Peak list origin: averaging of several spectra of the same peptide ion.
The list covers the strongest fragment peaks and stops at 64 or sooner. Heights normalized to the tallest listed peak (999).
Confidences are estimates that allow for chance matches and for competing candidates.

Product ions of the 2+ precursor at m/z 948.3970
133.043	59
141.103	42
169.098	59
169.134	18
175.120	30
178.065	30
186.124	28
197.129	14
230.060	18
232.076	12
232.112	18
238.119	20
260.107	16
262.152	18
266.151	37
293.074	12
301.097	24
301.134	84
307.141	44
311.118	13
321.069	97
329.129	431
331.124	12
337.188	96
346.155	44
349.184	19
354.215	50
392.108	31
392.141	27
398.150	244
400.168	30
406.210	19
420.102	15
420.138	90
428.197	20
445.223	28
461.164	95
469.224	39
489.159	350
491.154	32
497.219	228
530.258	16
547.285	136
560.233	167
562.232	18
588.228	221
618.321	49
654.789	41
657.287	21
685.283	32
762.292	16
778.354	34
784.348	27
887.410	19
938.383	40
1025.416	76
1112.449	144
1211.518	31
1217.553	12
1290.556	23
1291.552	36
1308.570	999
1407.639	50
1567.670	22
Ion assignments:
175.120 y1
262.152 y2
349.184 y3
547.285 y5
618.321 y6
778.354 y7
938.383 y8
1025.416 y9
1112.449 y10
1211.518 y11
1308.570 y12
654.789 y12^2+
1407.639 y13
1567.670 y14
169.098 b2
329.129 b3
489.159 b4
588.228 b5
685.283 b6
784.348 b7
530.258 y5-NH3
1290.556 y12-H2O
1291.552 y12-NH3
311.118 b3-H2O
141.103 a2
301.134 a3
461.164 a4
560.233 a5
657.287 a6
169.134 int(VP-CO)
197.129 int(VP)
232.076 int(AC(+57.02))
232.112 int(C(+57.02)V-CO)
260.107 int(C(+57.02)V)
293.074 int(C(+57.02)C(+57.02)-CO)
321.069 int(C(+57.02)C(+57.02))
392.108 int(AC(+57.02)C(+57.02))
420.138 int(C(+57.02)C(+57.02)V)
133.043 immonium C(cam)
Rank 1: PAC(+57.02)C(+57.02)VPVSSC(+57.02)C(+57.02)APTSSR (confidence 99%)
Modified residues: carbamidomethylation on C3, carbamidomethylation on C4, carbamidomethylation on C10 and carbamidomethylation on C11
Molecular formula: C73H122N24O27S4
Calculated monoisotopic mass: 1894.7794 Da
Intensity explained: 76%
Bonds covered: 14 of 16
Source protein: Keratin-associated protein 10-9 (KRTAP10-9, P60411)
Order taken from the database: P1-A2, P13-T14

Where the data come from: Sample species: Homo sapiens. MS/MS fragmentation: HCD.